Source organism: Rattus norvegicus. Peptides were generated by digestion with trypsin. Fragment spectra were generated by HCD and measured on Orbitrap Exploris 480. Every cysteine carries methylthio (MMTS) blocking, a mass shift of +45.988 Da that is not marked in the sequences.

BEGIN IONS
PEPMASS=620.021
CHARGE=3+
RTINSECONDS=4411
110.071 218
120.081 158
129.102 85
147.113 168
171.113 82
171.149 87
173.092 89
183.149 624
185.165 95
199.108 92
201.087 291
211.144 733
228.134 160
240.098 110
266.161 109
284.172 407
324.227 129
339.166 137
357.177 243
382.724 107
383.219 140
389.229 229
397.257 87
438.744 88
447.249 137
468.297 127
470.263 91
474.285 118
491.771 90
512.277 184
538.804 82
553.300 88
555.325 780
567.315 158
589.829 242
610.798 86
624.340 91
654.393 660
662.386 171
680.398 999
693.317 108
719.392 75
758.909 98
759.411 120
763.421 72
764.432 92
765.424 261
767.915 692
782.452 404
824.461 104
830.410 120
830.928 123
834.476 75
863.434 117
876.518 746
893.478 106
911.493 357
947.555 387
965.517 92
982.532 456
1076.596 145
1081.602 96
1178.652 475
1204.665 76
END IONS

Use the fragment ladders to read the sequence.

A precursor at m/z 620.021 with charge 3+ means a neutral mass of 1857.041 Da.

y ions read from the C-terminal end; the starting point is water plus a proton (19.018):
y1 147.113: +128.095 = K
y2 284.172: +137.059 = H
y3 397.257: +113.085 = L/I
y4 468.297: +71.040 = A
y5 555.325: +87.028 = S
y6 654.393: +99.068 = V
y7 782.452: +128.059 = Q
y8 911.493: +129.041 = E
y9 982.532: +71.039 = A
y10 1081.602: +99.070 = V
y11 1178.652: +97.050 = P
From: last y ion; to: whole peptide (MH+); difference: 679.40 = a stretch of undetermined residues

From the N-terminus, the b series, with one proton (1.007) as its origin:
b2 211.144: +210.137 = a gap that may be L/I + P (this step gives no order)
b3 324.227: +113.083 = L/I
b ion 680.398: +356.171 = a stretch of undetermined residues
b ion 876.518: +196.120 = a gap that may be P + V (this step gives no order)
b ion 947.555: +71.037 = A
b ion 1076.596: +129.041 = E
b ion 1204.665: +128.069 = Q

The steps fix <210.137>L<356.171>PVAEQVSALHK, where a mass stands for residues that they leave open. Each L may be isoleucine.

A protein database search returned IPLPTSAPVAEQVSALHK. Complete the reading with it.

- IP: calculated 210.137, observed 210.137
- PTSA: calculated 356.170, observed 356.171
Whole peptide: calculated 1857.036 Da, measured 1857.041.

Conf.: almost certain
Ions assigned: {"147.113": "y(1)", "284.172": "y(2)", "397.257": "y(3)", "468.297": "y(4)", "555.325": "y(5)", "654.393": "y(6)", "782.452": "y(7)", "911.493": "y(8)", "982.532": "y(9)", "491.771": "y(9)^2", "1081.602": "y(10)", "1178.652": "y(11)", "589.829": "y(11)^2", "719.392": "y(14)^2", "767.915": "y(15)^2", "512.277": "y(15)^3", "824.461": "y(16)^2", "211.144": "b(2)", "324.227": "b(3)", "680.398": "b(7)", "876.518": "b(9)", "947.555": "b(10)", "1076.596": "b(11)", "1204.665": "b(12)", "129.102": "y(1)-18", "266.161": "y(2)-18", "765.424": "y(7)-17", "382.724": "y(7)-18^2", "383.219": "y(7)-17^2", "893.478": "y(8)-18", "447.249": "y(8)-18^2", "758.909": "y(15)-18^2", "662.386": "b(7)-18", "183.149": "a(2)", "171.113": "int VA", "173.092": "int AE-28", "199.108": "int PT", "201.087": "int AE", "228.134": "int QV", "339.166": "int EQV-18", "357.177": "int EQV", "553.300": "int PTSAPV", "567.315": "int PLPTSA", "110.071": "imm. H", "759.411": "y(15)-18^2 13C"}